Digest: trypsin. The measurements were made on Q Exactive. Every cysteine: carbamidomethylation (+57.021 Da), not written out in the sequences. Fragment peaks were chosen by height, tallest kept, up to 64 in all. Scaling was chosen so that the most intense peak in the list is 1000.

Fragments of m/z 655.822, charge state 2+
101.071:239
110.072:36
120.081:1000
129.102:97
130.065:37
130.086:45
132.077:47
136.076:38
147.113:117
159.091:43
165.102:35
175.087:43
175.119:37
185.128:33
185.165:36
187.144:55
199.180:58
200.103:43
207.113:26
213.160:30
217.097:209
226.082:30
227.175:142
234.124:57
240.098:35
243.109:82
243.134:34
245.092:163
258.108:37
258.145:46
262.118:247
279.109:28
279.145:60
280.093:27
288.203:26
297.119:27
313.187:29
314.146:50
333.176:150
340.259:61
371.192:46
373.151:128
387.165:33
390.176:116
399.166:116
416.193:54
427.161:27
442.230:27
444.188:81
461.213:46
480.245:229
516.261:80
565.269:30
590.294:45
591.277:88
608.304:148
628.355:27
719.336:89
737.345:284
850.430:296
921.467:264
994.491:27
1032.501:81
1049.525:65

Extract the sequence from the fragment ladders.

Precursor (2+) at m/z 655.822: neutral mass 1309.629 Da.

y series read C-terminus first; origin at water plus a proton (19.018):
y1 147.113: +128.095 = K
y ion 333.176: +186.063 = possibly W, or A + D, or E + G
y ion 480.245: +147.069 = F
y ion 608.304: +128.059 = Q
y ion 737.345: +129.041 = E
y ion 850.430: +113.085 = L/I
y ion 921.467: +71.037 = A
y ion 1049.525: +128.058 = Q
Last y ion to MH+: 261.11 = possibly F + N

The b-ion series, read from the N-terminus, with a start of 1.007 (one proton):
b2 262.118: +261.111 = possibly F + N
b3 390.176: +128.058 = Q
b4 461.213: +71.037 = A

These steps get as far as {261.111}QALEQF{186.063}K, leaving the gaps open. Each L may be isoleucine.

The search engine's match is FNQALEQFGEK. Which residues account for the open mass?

FN accounts for the 261.111 gap (calc. 261.111).
GE accounts for the 186.063 gap (calc. 186.064).
Whole peptide: calculated 1309.630 Da, measured 1309.629.

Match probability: 0.99
Peak labels: {"147.113": "y1", "333.176": "y3", "480.245": "y4", "608.304": "y5", "737.345": "y6", "850.430": "y7", "921.467": "y8", "1049.525": "y9", "262.118": "b2", "390.176": "b3", "461.213": "b4", "129.102": "y1-H2O", "130.086": "y1-NH3", "258.145": "y2-H2O", "590.294": "y5-H2O", "591.277": "y5-NH3", "719.336": "y6-H2O", "1032.501": "y9-NH3", "516.261": "y9-H2O^2", "245.092": "b2-NH3", "373.151": "b3-NH3", "444.188": "b4-NH3", "234.124": "a2", "185.128": "AL internal", "200.103": "QA internal", "240.098": "EQ-H2O internal", "243.109": "NQ internal", "243.134": "LE internal", "258.108": "EQ internal", "313.187": "QAL internal", "314.146": "NQA internal", "371.192": "LEQ internal", "442.230": "QALE internal", "101.071": "imm Q", "120.081": "imm F"}